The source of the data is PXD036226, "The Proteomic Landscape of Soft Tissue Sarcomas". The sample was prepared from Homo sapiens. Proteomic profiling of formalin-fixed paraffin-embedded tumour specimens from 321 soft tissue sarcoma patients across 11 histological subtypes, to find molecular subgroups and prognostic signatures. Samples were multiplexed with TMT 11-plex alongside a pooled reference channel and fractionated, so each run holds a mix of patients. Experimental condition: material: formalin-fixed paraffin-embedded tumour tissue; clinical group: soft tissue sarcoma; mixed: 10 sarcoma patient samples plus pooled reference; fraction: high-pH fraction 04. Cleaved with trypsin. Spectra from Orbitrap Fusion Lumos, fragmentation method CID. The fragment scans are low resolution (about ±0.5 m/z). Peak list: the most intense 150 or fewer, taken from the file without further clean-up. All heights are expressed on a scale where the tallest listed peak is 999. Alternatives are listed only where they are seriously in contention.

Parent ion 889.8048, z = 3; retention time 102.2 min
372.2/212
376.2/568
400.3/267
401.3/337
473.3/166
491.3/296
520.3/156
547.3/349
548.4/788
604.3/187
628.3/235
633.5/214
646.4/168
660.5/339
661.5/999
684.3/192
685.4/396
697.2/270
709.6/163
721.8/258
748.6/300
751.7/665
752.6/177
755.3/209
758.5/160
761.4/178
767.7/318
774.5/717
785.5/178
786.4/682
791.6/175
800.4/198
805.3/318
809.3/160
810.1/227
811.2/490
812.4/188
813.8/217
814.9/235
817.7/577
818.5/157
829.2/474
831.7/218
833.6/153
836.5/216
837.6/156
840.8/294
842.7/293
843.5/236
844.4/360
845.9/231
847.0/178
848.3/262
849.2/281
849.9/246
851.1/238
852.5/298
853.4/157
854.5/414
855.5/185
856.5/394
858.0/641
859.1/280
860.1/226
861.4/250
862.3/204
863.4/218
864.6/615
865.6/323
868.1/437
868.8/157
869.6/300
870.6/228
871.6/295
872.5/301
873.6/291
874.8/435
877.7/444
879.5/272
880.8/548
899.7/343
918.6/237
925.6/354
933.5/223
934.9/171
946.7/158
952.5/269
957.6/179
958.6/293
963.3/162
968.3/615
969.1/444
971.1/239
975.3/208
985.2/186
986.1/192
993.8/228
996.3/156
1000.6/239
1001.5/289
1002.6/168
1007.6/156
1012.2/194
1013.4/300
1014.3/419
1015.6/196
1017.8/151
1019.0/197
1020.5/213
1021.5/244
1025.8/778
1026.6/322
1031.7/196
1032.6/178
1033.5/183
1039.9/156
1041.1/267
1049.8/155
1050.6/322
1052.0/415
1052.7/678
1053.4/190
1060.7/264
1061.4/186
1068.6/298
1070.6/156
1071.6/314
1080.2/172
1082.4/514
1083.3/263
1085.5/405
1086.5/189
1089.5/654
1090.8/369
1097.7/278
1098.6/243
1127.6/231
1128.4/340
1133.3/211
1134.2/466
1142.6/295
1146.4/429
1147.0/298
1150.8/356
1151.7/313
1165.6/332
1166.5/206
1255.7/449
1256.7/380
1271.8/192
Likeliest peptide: (tmt)-FGAVFLWDSGSSVGEITGHN(deam)K(tmt), 85%
Precursor error: +6.7 ppm; Explained intensity: 15%; Cleavages seen: 12 of 20; From protein: WD repeat-containing protein 1 (WDR1, O75083); Protein positions: 127-147; Organism: Homo sapiens; Stretches of unproven order: F1-A3, F5-L6, S9-V13, G14-E15
Fragment ions: y1 376.2; y2 491.3; y3 628.3; y4 685.4; y5 786.4; y6 899.7; y8 1085.5; y18(2+) 1082.4; b4 604.3; b6 864.6; b7 1050.6; b8 1165.6; b19(2+) 1089.5; y20(2+) or b20(2+) 1146.4; b6 M+1 865.6; y8 M+1 1086.5; b8 M+1 1166.5